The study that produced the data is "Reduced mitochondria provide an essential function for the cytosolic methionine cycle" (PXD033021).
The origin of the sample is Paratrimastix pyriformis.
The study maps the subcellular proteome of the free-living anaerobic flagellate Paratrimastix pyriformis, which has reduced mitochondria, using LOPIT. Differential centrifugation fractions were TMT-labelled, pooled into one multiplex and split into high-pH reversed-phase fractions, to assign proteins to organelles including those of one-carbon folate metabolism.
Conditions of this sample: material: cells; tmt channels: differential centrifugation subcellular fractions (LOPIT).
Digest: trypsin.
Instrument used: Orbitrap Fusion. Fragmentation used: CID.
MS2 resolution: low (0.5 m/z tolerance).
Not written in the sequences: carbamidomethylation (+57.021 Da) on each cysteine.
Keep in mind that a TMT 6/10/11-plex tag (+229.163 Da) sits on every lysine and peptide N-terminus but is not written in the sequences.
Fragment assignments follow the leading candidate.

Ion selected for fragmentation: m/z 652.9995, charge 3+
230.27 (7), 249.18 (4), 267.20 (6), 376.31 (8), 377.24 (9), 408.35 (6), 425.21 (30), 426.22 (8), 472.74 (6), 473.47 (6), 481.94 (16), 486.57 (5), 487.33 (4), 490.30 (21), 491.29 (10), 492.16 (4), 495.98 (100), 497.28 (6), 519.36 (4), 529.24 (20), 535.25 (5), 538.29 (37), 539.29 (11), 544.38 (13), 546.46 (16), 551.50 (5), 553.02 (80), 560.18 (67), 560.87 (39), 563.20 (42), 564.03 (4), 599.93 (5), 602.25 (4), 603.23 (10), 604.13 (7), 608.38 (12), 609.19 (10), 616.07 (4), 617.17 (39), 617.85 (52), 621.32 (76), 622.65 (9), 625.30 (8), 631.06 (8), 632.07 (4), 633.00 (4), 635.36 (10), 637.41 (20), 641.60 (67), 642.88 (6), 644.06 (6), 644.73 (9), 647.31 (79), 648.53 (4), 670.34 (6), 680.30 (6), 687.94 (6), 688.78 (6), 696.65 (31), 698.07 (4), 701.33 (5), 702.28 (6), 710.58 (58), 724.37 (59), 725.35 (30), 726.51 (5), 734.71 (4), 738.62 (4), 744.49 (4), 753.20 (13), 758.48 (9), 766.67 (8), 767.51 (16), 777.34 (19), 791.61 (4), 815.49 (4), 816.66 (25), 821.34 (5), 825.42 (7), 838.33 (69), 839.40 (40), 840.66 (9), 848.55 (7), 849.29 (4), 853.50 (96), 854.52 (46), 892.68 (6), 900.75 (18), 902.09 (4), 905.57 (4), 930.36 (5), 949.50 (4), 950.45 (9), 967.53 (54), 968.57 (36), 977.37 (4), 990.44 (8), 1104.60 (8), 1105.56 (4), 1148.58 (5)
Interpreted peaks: 425.21 (y3 +YSR) | 538.29 (y4 +I) | 838.33 (y6 +NW) | 967.53 (y7 +E) | 1104.60 (y8 +H) | 553.02 (y8²⁺) | 377.24 (b1 +F) | 490.30 (b2 +L) | 853.50 (b5 +YAE) | 990.44 (b6 +H) | 495.98 (b6²⁺) | 560.18 (b7²⁺ +E) | 710.58 (b9²⁺ +NW) | 848.55 (b11²⁺ +IY) | 950.45 (y7-NH3) | 635.36 (b3-H2O) | 608.38 (b8-H2O²⁺ or y9-H2O²⁺) | 617.17 (y9²⁺ or b8²⁺) | 724.37 (y5 or b4) | 647.31 (precursor-H2O³⁺) | 426.22 (y3 M+1) | 539.29 (y4 M+1) | 839.40 (y6 M+1) | 854.52 (b5 M+1) | 968.57 (y7 M+1) | 1105.56 (y8 M+1)
Putative IDs:
1. FLYAEHENWIYSR - high
Modified residues: only the fixed ones; Calculated mass: 1955.9733 Da; Mass error: +1.7 ppm; Explained intensity: 54%; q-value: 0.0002; Source protein: FAR-17a/AIG1-like protein (PAPYR_8884, A0ABQ8UB86); Location: 29-41; Taxon: Paratrimastix pyriformis; Observed mass: 1955.977 Da